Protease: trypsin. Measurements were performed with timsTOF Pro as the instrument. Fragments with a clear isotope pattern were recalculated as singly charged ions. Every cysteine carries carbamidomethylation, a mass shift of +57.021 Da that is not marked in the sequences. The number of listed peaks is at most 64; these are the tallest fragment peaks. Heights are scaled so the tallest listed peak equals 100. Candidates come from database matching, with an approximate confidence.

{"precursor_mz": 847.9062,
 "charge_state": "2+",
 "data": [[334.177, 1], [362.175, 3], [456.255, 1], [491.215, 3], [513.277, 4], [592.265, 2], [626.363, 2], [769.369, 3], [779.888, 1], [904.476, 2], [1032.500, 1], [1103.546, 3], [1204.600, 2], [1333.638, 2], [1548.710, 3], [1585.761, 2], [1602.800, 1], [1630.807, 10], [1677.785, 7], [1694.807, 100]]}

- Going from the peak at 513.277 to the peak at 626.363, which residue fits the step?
  The spacing of 113.086 matches leucine or isoleucine (L/I), whose residue mass is 113.084.

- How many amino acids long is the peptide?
  It has 14 residues.

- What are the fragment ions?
  456.26  y4
513.28  y5 +G
626.36  y6 +L
1032.50  y9 +ENY
1103.55  y10 +A
1204.60  y11 +T
1333.64  y12 +E
362.18  b2 +M(+15.99)K(+86.04)
491.22  b3 +E
592.27  b4 +T
1548.71  b13
334.18  a2
1694.81  p

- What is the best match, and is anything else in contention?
  M(+15.99)K(+86.04)ETAENYLGHTAK
How sure: strong

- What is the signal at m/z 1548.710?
  What appears at m/z 1548.710 is b13, namely the first 13 residues (MKETAENYLGHTA), charge 1+.